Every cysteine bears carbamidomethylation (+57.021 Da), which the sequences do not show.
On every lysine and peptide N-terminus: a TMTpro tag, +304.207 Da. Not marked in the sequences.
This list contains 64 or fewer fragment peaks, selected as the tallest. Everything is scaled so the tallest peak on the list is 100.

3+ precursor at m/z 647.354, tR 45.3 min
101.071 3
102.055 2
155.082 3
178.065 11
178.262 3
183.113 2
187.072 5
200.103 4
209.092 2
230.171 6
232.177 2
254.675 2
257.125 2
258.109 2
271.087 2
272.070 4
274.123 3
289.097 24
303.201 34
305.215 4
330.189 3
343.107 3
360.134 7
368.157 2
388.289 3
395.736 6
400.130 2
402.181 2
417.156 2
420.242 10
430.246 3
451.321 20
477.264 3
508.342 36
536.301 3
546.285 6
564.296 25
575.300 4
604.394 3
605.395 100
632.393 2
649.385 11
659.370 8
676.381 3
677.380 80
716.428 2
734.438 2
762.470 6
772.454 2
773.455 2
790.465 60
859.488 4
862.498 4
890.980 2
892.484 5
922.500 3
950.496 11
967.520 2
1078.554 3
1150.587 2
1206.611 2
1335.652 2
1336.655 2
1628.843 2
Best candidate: DGSLICQAGEPGK - 0.99
PTMs: only the fixed ones | Calculated mass: 1939.0330 Da | Share of listed intensity explained: 86% | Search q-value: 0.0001 | Species: Mus musculus | Order not shown by the fragments: A8-G9
Interpreted peaks: 451.32 [y1]; 508.34 [y2]; 254.68 [y2++]; 605.40 [y3]; 303.20 [y3++]; 734.44 [y4]; 862.50 [y6]; 1150.59 [y8]; 420.24 [b1]; 477.26 [b2]; 564.30 [b3]; 677.38 [b4]; 790.47 [b5]; 950.50 [b6]; 1078.55 [b7]; 1206.61 [b9]; 1335.65 [b10]; 716.43 [y4-H2O]; 773.46 [y5-H2O]; 546.29 [b3-H2O]; 659.37 [b4-H2O]; 772.45 [b5-H2O]; 536.30 [a3]; 649.39 [a4]; 762.47 [a5]; 922.50 [a6]; 155.08 [internal PG]; 187.07 [internal GE]; 200.10 [internal QA]; 257.13 [internal QAG]; 258.11 [internal AGE]; 274.12 [internal IC]; 289.10 [internal CQ]; 360.13 [internal CQA]; 402.18 [internal ICQ]; 417.16 [internal CQAG]; 101.07 [imm Q]; 102.06 [imm E]; 305.22 [tag ion]; 1336.66 [b10 iso1]

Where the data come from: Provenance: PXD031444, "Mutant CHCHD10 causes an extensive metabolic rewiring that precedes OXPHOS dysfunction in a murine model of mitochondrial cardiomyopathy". The analysed material came from Mus musculus. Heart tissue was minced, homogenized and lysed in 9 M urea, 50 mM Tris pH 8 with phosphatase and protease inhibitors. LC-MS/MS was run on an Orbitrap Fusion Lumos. Conditions of this sample: material: heart. enzyme=trypsin. Fragmentation by HCD; spectra measured on Orbitrap Fusion Lumos.